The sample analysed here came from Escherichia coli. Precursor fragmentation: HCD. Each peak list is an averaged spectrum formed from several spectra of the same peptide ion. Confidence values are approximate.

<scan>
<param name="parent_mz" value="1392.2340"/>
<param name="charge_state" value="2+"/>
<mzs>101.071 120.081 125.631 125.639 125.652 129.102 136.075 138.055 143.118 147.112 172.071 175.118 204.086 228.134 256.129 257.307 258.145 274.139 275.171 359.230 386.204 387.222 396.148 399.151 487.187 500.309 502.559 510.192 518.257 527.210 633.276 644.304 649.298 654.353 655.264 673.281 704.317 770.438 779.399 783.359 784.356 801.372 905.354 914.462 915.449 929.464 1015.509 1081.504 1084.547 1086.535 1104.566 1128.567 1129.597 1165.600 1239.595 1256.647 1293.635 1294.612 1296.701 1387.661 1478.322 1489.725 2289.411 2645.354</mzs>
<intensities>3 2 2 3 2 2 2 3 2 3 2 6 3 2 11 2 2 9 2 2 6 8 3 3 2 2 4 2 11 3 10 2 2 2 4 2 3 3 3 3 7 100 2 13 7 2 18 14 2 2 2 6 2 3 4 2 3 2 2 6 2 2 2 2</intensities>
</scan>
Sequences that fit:
1) SSVILGNVGNQLLTMQITLPADDQQK (prob. 99%)
PTMs: none; Chemical formula: C119H203N33O41S; Theoretical neutral mass: 2782.4535 Da; Share of listed intensity explained: 69%; Source protein: Inner membrane lipoprotein DcrB (dcrB, P0AEE1); Location: 145-170
Labelled peaks:
  101.071 Imm-Q
  129.102 y1-H2O
  147.112 y1
  172.071 internal-GN
  256.129 b3-H2O
  258.145 y2-NH3
  274.139 b3
  275.171 y2
  359.230 a4
  386.204 y3-NH3
  387.222 b4
  399.151 internal-PADD
  500.309 b5
  518.257 y4
  527.210 internal-PADDQ
  633.276 y5
  654.353 b7-NH3
  655.264 internal-PADDQQ
  704.317 y6
  770.438 b8
  783.359 y7-H2O
  784.356 y7-NH3
  801.372 y7
  914.462 y8
  1015.509 y9
  1165.600 b12-NH3
  1256.647 y11
  1296.701 y24-NH3^2+